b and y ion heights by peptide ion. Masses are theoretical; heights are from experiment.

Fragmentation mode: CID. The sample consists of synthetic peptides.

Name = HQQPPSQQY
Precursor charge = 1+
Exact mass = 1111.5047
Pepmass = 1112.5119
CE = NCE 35
m/e|int|label
719.336|100.0|y6
931.438|7.0|b8
803.379|5.2|b7
847.394|4.8|y7
622.283|3.5|y5
975.453|3.1|y8
675.321|0.6|b6
438.198|0.5|y3
394.183|0.4|b3
588.289|0.3|b5
491.236|0.2|b4
525.230|0.1|y4

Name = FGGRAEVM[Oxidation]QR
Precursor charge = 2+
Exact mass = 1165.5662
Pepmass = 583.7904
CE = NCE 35
m/e|int|label
618.299|100.0|b6
717.368|50.7|b7
749.361|36.4|y6
864.403|21.3|b8
992.462|20.9|b9
450.213|16.3|y3
678.324|13.5|y5
432.705|3.5|b8++
481.745|3.0|y8++
496.735|1.6|b9++
375.184|1.1|y6++
309.653|1.0|b6++
339.666|0.9|y5++
962.484|0.7|y8
905.462|0.4|y7
245.132|0.2|b5++
1019.505|0.1|y9

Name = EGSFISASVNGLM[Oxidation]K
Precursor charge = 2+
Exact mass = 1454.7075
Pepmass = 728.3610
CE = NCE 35
m/e|int|label
922.466|100.0|y9
764.397|37.6|y7
835.434|23.5|y8
578.297|23.0|y5
1035.550|15.3|y10
534.256|13.0|b5
677.365|12.8|y6
464.254|12.1|y4
692.325|6.8|b7
421.172|4.3|b4
663.840|3.9|y13++
1309.609|3.8|b13
1182.619|3.7|y11
621.288|3.6|b6
992.468|3.4|b10
878.425|3.3|b9
779.357|3.2|b8
294.148|2.4|y2
635.329|2.2|y12++
591.813|1.5|y11++
274.103|1.5|b3
518.279|1.4|y10++
407.232|1.2|y3
1162.574|1.1|b12
1049.490|1.0|b11
418.221|0.4|y8++
1326.672|0.4|y13
1269.651|0.4|y12

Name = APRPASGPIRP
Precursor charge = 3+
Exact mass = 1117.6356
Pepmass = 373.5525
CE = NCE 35
m/e|int|label
241.658|100.0|y4++
367.701|94.3|b8++
482.309|49.6|y4
319.174|46.4|b7++
270.169|27.1|y5++
637.342|25.2|b7
524.307|22.7|y10++
580.320|18.3|b6
493.288|15.8|b5
385.256|15.7|y3
475.780|14.3|y9++
290.664|14.0|b6++
539.330|12.5|y5
313.685|11.7|y6++
502.293|10.7|b10++
247.148|8.7|b5++
272.172|6.7|y2
325.198|4.0|b3
626.362|3.7|y6
169.097|2.9|b2
424.243|2.8|b9++
116.071|2.6|y1
397.730|2.4|y8++
422.251|2.2|b4
349.203|1.9|y7++
163.103|1.5|b3++
193.132|0.4|y3++
734.394|0.3|b8
697.399|0.3|y7